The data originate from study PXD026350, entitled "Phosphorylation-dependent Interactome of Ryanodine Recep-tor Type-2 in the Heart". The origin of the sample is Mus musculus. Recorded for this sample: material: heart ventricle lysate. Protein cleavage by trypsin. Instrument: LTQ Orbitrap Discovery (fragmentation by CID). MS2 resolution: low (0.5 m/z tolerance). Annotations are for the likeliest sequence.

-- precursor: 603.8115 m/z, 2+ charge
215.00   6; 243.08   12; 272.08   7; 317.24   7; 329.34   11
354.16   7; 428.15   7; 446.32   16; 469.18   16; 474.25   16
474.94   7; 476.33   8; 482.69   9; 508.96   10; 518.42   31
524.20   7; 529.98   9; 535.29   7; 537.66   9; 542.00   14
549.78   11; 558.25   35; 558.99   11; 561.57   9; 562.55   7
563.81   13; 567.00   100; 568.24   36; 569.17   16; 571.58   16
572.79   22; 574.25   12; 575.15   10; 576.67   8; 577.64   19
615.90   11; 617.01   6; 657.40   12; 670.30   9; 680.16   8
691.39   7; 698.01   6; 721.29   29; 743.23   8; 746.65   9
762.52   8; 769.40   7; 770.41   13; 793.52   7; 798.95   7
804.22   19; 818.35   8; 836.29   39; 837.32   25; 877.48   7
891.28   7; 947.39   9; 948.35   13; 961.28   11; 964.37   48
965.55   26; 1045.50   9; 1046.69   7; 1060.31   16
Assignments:
y3 +AVK 317.24
y5 +KE 574.25
y6 +F 721.29
y7 +D 836.29
y8 +Q 964.37
y8^2 482.69
y9^2 +A 518.42
b2 +(cam)-NA 243.08
b8 961.28
b9 +V 1060.31
y4-18 428.15
y7-18 818.35
y8-17 947.39
b3-17 354.16
b6-18 743.23
a2 215.00
y7 13C 837.32
y8 13C 965.55
Leading candidate: (cam)-NAQDFKEAVK (low, 55%) or anything else (low, 45%)
Measured neutral mass: 1205.608 Da